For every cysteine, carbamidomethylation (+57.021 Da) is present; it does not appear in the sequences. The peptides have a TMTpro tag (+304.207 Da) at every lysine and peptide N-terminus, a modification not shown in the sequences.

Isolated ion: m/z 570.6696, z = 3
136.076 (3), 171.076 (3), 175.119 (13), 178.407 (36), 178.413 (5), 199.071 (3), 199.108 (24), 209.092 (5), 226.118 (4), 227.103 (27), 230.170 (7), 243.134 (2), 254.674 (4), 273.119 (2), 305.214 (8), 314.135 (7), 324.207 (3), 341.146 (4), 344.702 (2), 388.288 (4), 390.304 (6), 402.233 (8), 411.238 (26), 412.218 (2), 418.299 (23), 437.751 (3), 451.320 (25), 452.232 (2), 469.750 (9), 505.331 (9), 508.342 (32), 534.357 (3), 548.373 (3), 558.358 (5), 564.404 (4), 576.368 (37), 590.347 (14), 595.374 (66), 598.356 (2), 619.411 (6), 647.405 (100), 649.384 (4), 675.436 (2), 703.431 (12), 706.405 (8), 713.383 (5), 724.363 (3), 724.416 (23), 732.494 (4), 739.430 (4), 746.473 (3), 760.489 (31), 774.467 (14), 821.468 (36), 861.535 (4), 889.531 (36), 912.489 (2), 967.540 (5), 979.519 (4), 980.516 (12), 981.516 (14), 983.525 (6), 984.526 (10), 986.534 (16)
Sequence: ISAAIEPESGK
Est. probability: 99%
Could also be: none close
Monoisotopic mass: 1708.9856 Da; Cleavages seen: 10 of 10; Organism: Homo sapiens; Termini: one end was not made by the enzyme
Fragment assignments: 199.108 [internal EP-CO] | 209.092 [internal EP-H2O] | 227.103 [internal EP] | 243.134 [internal IE] | 254.674 [y2^2] | 305.214 [intact tag] | 314.135 [internal PES] | 390.304 [a1] | 402.233 [y5-H2O^2] | 411.238 [y5^2] | 418.299 [b1] | 451.320 [y1] | 505.331 [b2] | 508.342 [y2] | 548.373 [a3] | 558.358 [b3-H2O] | 576.368 [b3] | 595.374 [y3] | 619.411 [a4] | 647.405 [b4] | 706.405 [y4-H2O] | 724.416 [y4] | 732.494 [a5] | 760.489 [b5] | 821.468 [y5] | 861.535 [a6] | 889.531 [b6]

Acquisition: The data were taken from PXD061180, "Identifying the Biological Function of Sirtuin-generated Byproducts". The biological source of the sample is Homo sapiens. Recorded for this sample: strain: HCT116; material: cell lysate; extract: soluble fraction after 48-58 °C heat gradient; multiplexed treatments: water control, O-acetyl-ADP-ribose, ADP-ribose, nicotinamide, NAD, AMP (1 mM each). The protein sample was treated with trypsin for digestion. MS instrument: Orbitrap Fusion Lumos | fragmentation: HCD.